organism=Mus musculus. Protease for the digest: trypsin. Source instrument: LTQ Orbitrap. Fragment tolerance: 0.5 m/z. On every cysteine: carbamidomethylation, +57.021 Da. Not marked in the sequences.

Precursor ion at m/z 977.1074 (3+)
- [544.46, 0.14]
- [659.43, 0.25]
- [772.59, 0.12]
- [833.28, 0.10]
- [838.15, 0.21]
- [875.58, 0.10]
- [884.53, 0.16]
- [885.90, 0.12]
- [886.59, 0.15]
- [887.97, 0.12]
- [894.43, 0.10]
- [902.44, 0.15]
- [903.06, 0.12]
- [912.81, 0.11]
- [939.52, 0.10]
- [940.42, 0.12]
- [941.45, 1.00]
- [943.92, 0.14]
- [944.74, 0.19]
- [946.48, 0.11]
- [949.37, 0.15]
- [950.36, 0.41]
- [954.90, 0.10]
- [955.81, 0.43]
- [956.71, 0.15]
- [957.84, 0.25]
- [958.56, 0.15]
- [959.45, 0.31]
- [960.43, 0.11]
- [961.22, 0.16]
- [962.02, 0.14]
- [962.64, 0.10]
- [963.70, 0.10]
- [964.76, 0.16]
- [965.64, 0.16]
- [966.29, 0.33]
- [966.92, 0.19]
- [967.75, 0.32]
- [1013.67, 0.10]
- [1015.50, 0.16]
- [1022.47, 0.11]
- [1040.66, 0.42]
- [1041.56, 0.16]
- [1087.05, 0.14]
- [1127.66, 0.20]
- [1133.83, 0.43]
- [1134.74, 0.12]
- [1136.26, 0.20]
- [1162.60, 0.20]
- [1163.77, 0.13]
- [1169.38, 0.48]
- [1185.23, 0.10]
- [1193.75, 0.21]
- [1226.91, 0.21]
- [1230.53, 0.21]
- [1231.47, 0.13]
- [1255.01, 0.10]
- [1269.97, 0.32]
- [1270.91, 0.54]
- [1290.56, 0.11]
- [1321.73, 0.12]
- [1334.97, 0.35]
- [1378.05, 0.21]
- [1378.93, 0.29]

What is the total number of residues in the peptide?
Number of residues: 23.

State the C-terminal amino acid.
Arginine, R.

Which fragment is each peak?
544.46,y4
659.43,y5
772.59,y6
833.28,b7-NH3
838.15,y13^2+
884.53,b14^2+
886.59,y7
902.44,y14^2+
966.92,y15^2+
1015.50,y8
1022.47,b16^2+
1040.66,y16^2+
1133.83,y17^2+
1136.26,b18^2+
1162.60,y9
1163.77,y9 13C
1169.38,y18^2+
1193.75,b19^2+
1226.91,y19^2+
1269.97,y20^2+
1290.56,y10
1321.73,b21^2+
1334.97,y21^2+
1378.05,b22^2+

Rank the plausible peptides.
1. M(+15.99)NESDAWFEEKQQQFENLDQQLR, probability 99%

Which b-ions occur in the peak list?
b14, b16, b18, b19, b21 and b22.

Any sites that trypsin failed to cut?
1 found, after K11.

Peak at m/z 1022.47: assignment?
That's b16^2+ at m/z 1022.47, in other words the first 16 residues (MNESDAWFEEKQQQFE), charge 2+.

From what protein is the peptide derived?
Sorting nexin-2 (Snx2, Q9CWK8), residues 299 to 321.